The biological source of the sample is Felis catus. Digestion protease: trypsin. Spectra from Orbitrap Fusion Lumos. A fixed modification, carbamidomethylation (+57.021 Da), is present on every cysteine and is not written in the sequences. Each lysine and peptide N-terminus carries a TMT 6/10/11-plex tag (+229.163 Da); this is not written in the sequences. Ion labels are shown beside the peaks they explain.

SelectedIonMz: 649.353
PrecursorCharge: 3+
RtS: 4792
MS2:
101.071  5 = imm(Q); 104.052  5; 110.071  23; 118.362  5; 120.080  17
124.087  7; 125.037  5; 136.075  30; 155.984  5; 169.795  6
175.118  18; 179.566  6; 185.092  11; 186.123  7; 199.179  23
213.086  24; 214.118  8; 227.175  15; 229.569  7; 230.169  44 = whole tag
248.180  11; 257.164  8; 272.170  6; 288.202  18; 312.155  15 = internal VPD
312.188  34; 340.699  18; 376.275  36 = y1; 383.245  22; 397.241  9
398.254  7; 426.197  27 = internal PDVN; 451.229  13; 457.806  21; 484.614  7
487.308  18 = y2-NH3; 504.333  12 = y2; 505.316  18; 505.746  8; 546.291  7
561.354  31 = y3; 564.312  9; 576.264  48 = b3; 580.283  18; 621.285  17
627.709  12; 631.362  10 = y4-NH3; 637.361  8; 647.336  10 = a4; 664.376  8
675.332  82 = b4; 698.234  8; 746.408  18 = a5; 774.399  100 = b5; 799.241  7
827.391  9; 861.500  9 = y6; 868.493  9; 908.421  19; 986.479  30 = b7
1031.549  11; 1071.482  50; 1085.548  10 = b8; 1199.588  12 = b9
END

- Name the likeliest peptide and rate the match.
  GCEVVPDVNVSGQK, secure, 99%

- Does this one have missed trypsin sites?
  No missed cleavages.

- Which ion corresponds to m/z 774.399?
  The signal at m/z 774.399 is annotated b5: the first 5 residues (GCEVV), charge 1+.

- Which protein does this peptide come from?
  PH domain-containing protein (FERMT3, A0ABI8AMF2), residues 406 to 419.

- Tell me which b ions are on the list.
  b3, b4, b5, b7, b8 and b9.